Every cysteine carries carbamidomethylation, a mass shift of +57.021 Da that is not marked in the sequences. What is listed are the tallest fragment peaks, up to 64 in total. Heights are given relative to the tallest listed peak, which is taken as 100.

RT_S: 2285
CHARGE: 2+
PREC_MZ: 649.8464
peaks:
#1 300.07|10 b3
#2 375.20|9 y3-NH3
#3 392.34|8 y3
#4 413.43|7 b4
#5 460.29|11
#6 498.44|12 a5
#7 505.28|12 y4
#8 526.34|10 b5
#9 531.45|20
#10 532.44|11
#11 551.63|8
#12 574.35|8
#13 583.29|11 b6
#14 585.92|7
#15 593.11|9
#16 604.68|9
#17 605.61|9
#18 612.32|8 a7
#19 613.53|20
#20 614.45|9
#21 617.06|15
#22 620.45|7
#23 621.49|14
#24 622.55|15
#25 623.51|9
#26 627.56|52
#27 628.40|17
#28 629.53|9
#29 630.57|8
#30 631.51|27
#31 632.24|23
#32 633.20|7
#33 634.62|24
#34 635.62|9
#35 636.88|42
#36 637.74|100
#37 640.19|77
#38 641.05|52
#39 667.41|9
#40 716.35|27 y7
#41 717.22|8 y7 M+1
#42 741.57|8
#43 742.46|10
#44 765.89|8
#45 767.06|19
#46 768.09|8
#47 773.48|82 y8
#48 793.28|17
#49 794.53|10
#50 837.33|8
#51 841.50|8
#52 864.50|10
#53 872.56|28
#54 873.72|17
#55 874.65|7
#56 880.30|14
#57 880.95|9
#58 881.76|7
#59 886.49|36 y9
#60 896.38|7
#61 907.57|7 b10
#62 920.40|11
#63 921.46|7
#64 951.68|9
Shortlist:
1) LGEIIGGPGLGCR, almost certain, 99%
Elemental formula: C55H95N17O17S; Precursor mass error: -2.3 ppm; Bond coverage: 6 of 12; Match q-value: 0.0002; Observed mass: 1297.678 Da

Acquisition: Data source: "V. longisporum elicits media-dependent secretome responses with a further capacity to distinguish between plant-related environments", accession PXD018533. Sample source (organism): Verticillium longisporum. Conditions of this sample: strain: Vl43; material: culture supernatant (exoproteome); medium: simulated xylem medium; time: 4 days in test medium after 4 days pre-culture. The digesting enzyme was trypsin. Setup: LTQ Orbitrap Velos, CID. Fragment m/z values are accurate only to about 0.5.